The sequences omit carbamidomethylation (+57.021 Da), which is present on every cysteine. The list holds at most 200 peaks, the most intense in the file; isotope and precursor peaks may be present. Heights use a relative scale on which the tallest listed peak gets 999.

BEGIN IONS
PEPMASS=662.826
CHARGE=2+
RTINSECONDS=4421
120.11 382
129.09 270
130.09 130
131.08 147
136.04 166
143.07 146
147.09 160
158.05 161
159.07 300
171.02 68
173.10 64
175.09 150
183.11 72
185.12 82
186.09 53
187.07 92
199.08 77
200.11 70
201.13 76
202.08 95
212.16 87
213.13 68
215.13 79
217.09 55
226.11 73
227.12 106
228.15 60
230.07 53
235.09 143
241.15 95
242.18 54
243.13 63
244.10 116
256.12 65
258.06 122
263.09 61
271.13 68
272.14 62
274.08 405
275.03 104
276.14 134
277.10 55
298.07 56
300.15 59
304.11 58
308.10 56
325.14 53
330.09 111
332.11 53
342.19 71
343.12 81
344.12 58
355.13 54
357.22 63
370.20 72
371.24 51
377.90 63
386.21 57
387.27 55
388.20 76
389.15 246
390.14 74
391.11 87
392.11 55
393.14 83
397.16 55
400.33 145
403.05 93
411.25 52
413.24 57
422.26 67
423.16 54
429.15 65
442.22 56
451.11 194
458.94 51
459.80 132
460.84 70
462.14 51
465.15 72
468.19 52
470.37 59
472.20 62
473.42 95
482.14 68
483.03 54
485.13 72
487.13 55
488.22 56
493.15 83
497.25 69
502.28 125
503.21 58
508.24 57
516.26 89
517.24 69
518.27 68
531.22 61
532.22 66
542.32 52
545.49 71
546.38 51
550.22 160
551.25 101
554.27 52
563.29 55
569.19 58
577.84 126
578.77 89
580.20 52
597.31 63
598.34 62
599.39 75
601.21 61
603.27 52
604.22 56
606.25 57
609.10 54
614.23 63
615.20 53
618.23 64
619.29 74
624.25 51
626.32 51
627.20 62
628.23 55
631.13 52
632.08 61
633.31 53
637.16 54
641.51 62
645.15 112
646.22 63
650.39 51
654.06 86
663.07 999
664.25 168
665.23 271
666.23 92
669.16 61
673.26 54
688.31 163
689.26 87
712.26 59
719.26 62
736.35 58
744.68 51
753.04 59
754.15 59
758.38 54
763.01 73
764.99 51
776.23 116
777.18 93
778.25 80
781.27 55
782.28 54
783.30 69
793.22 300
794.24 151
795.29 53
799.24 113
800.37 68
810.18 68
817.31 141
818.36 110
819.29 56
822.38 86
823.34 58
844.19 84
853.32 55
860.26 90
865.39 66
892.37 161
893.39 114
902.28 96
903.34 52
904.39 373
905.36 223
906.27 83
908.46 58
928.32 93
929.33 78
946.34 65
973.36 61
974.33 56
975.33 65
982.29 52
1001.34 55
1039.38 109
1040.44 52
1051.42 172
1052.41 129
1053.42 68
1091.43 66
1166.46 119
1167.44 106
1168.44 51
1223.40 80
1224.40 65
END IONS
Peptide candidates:
1) TGDFSEWILEK (0.99)
Modifications: none
Molecular formula: C61H89N13O20
Cleavages seen: 9 of 10
Protein match: Enoyl reductase (ER) domain-containing protein (A0A913XD53)
Location: 216-226
Observed mass: 1323.637 Da
Order not shown by the fragments: T1-G2
What each peak is: 147.09 y1 | 276.14 y2 | 389.15 y3 | 502.28 y4 | 688.31 y5 | 817.31 y6 | 904.39 y7 | 1051.42 y8 | 1166.46 y9 | 274.08 b3 | 637.16 b6 | 129.09 y1-H2O | 403.05 b4-H2O | 131.08 a2 | 393.14 a4 | 120.11 Imm-F | 390.14 y3 13C | 689.26 y5 13C | 905.36 y7 13C | 1052.41 y8 13C | 1167.44 y9 13C

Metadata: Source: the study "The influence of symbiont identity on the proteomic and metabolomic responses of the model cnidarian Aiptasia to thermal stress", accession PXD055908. Source organism: Exaiptasia diaphana. Recorded for this sample: material: host tissue fraction (symbionts removed). The protease here was trypsin. Note that the data were acquired on Orbitrap Fusion Lumos with HCD fragmentation. Low-resolution MS/MS; allow 0.5 m/z on fragment masses.